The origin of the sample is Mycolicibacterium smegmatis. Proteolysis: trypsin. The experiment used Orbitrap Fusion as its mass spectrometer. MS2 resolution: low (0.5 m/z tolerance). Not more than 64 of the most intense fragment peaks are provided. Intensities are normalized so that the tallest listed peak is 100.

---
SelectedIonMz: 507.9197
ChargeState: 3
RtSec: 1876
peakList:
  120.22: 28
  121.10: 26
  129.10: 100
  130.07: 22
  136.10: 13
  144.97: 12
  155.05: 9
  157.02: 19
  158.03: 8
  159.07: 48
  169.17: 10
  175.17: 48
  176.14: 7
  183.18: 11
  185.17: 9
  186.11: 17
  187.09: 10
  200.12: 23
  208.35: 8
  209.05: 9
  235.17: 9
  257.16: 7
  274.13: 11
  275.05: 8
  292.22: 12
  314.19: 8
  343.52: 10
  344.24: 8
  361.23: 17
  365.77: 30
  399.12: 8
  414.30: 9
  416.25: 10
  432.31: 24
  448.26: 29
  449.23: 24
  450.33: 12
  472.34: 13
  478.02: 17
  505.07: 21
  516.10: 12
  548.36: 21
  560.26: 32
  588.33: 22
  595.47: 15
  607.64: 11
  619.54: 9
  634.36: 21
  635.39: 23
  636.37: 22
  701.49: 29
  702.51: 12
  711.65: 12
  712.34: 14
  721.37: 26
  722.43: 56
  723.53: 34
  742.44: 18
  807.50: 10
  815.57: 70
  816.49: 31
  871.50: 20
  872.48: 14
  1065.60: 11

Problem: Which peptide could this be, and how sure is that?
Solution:
* VGQATGHEFYASVR (confidence 99%)

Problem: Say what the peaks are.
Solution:
* 175.17 = y1
* 274.13 = y2
* 361.23 = y3
* 432.31 = y4
* 595.47 = y5
* 742.44 = y6
* 871.50 = y7
* 505.07 = y8++
* 1065.60 = y9
* 619.54 = y11++
* 344.24 = y3-NH3
* 414.30 = y4-H2O
* 129.10 = a2
* 157.02 = b2 or y1-H2O
* 120.22 = immonium F
* 136.10 = immonium Y
* 872.48 = y7 isotope

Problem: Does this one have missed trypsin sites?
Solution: There are none.

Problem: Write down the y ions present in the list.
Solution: y1, y2, y3, y4, y5, y6, y7, y8, y9 and y11.